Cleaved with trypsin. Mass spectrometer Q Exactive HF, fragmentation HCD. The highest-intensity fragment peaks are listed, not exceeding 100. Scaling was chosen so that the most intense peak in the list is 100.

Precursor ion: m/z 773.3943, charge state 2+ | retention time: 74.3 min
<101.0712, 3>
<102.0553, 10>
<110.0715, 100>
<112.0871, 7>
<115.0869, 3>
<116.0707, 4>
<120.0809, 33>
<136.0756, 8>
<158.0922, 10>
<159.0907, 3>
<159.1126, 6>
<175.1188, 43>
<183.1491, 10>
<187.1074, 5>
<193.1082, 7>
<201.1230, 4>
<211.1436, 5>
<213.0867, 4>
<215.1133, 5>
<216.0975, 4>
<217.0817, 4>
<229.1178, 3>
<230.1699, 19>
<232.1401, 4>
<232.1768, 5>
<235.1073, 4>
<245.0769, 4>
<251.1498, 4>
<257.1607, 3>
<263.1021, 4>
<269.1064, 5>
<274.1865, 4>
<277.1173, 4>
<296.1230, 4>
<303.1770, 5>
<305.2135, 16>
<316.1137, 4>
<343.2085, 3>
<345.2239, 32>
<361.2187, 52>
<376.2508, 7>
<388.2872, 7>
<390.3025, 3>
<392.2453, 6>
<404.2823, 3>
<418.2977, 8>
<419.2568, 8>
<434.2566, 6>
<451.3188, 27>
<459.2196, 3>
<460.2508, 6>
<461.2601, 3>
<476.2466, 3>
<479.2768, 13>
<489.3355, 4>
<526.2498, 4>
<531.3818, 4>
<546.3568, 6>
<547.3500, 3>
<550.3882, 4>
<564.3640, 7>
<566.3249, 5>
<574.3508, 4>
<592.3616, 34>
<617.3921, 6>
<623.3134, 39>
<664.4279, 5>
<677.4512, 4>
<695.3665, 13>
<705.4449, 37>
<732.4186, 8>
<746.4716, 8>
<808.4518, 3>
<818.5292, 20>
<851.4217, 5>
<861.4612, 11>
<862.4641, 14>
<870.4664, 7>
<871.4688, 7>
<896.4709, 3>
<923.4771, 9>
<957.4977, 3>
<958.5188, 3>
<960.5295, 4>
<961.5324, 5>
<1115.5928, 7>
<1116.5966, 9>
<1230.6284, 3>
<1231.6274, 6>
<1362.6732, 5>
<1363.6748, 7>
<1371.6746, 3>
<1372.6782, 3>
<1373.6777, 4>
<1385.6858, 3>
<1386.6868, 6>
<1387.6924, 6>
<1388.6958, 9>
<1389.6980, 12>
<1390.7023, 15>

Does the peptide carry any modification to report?
Reportable modification: yes; a TMTpro tag on the N-terminus.

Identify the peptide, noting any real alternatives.
[TMTpro]-NFEIDFDSVR (confidence 0.99)

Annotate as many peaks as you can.
y(1)+ +R 175.1188, y(2)+ +V 274.1865, y(3)+ +S 361.2187, y(4)+ +D 476.2466, y(5)+ +F 623.3134, y(7)+ +ID 851.4217, b(1)+ +[TMTpro]-N 419.2568, b(2)+ +F 566.3249, b(3)+ +E 695.3665, b(4)+ +I 808.4518, b(5)+ +D 923.4771, b(9)+ 1371.6746, y(1)-NH3+ 158.0922, y(2)-NH3+ 257.1607, y(3)-H2O+ 343.2085, y(4)-NH3+ 459.2196, E immonium 102.0553, R-NH3 immonium 112.0871, F immonium 120.0809, tag ion 305.2135, b(9)+ M+1 1372.6782, b(9)+ M+2 1373.6777
Probable second peptide in the scan: [TMTpro]-ALGADEVFSESQLNVK[TMTpro], 3+, precursor 772.43. Ions: y(1)+ 451.3188, b(2)+ 489.3355, b(3)+ 546.3568, y(2)+ 550.3882, b(4)+ 617.3921, y(3)+ 664.4279, b(5)+ 732.4186, b(6)+ 861.4612, b(7)+ 960.5295